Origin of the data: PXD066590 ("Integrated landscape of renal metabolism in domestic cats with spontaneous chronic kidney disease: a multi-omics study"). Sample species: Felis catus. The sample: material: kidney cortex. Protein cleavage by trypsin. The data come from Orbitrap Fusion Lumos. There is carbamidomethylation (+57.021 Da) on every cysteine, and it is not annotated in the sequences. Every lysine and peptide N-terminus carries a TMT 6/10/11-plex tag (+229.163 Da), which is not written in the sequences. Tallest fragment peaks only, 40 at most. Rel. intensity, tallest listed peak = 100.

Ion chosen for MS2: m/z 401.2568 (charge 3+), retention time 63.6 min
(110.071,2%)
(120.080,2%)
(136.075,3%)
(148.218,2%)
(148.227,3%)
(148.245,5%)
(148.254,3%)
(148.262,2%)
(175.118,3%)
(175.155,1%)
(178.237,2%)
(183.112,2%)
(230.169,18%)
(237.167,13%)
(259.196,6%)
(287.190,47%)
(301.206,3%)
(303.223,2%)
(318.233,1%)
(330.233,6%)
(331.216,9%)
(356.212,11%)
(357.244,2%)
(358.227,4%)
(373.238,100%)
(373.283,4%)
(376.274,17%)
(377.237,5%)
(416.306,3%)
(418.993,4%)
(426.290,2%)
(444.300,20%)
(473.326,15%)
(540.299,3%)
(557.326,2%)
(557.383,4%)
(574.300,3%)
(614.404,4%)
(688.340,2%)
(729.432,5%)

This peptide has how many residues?
The peptide has 7 residues.

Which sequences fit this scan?
TLLGDPK
Confidence: confident, 98%
Alternatives: none

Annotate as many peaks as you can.
whole tag at 230.169, y2++ at 237.167, a1 at 303.223, b1 at 331.216, y1 at 376.274, a2 at 416.306, b2-H2O at 426.290, b2 at 444.300, y2 at 473.326, b3 at 557.383, b4 at 614.404, b5 at 729.432

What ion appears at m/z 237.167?
For m/z 237.167, the assignment is y2++: the last 2 residues (PK), charge 2+.

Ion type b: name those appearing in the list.
b1, b2, b3, b4 and b5.